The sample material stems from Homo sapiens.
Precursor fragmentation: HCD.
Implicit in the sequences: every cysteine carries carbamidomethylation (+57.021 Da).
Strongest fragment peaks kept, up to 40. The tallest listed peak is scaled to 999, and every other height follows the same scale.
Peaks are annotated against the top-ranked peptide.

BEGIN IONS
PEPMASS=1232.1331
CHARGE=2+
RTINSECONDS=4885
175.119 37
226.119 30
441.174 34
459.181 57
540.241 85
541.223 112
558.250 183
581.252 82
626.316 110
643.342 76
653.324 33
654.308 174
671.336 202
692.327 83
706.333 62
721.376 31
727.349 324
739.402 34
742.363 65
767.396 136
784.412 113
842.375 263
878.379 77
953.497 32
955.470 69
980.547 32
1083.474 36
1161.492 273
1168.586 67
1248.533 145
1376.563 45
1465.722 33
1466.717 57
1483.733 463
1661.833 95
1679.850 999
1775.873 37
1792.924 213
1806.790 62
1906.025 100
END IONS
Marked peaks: 727.349: y8, 842.375: y9 +N(+0.98), 955.470: y10 +I, 1168.586: y12 +NV, 1483.733: y15 +PAF, 742.363: y15++, 1679.850: y17 +PV, 1792.924: y18 +L, 1906.025: y19 +I, 953.497: y19++, 459.181: b5, 558.250: b6 +V, 671.336: b7 +I, 784.412: b8 +L, 980.547: b10 +PV, 1465.722: y15-H2O, 1466.717: y15-NH3, 1661.833: y17-H2O, 1775.873: y18-NH3, 441.174: b5-H2O, 540.241: b6-H2O, 541.223: b6-NH3, 653.324: b7-H2O, 654.308: b7-NH3, 767.396: b8-NH3, 643.342: a7
Ranking:
#1 AGNSEVILPVPAFNVIN(+0.98)GGSHAGNK [90%]
Modified residues: deamidation on N17
Formula: C108H171N31O35
Precursor error: -1.5 ppm
Bond coverage: 9 of 24
Protein: Alpha-enolase (ENO1, P06733)
Residues: 138-162
Species: Homo sapiens